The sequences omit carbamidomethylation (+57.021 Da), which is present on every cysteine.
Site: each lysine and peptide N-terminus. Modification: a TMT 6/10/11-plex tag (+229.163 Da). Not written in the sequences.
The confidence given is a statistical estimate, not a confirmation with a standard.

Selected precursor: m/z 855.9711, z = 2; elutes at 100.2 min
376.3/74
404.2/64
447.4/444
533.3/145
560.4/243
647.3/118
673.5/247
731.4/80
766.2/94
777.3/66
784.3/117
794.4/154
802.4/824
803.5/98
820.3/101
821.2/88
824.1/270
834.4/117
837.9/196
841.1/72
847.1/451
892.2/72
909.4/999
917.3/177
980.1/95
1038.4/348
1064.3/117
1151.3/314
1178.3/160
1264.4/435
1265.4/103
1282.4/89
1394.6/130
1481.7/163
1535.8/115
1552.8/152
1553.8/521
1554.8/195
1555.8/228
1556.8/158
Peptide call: SSENFDELLKA [0.99]
Modifications: only the fixed ones
Elemental formula: C70[13C]8H125N15[15N]2O25
Mass error: +2.0 ppm
Explained intensity: 66%
Bond coverage: 9 of 10
Protein: Cellular retinoic acid-binding protein 1 (CRABP1, P29762)
Protein positions: 12-22
Species: Homo sapiens
Neutral mass: 1709.928 Da
Annotation:
m/z 376.3: a2
m/z 404.2: b2
m/z 447.4: y2
m/z 533.3: b3
m/z 560.4: y3
m/z 647.3: b4
m/z 673.5: y4
m/z 777.3: b5-NH3
m/z 784.3: y5-H2O
m/z 794.4: b5
m/z 802.4: y5
m/z 803.5: y5 isotope
m/z 847.1: parent-H2O(2+)
m/z 892.2: b6-NH3
m/z 909.4: b6
m/z 917.3: y6
m/z 1038.4: b7
m/z 1064.3: y7
m/z 1151.3: b8
m/z 1264.4: b9
m/z 1265.4: b9 isotope
m/z 1394.6: y10

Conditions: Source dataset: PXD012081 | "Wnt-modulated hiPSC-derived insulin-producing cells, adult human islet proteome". Organism(s): Homo sapiens. The sample: run type: fraction series; material: hiPSC-derived pancreatic endocrine cells and adult pancreatic islets (mixed in TMT pool); extract: basic pH reversed-phase peptide fraction. The protein sample was treated with trypsin for digestion. Spectra were acquired by CID fragmentation; the instrument was Orbitrap Fusion. The fragment scans are low resolution (about ±0.5 m/z).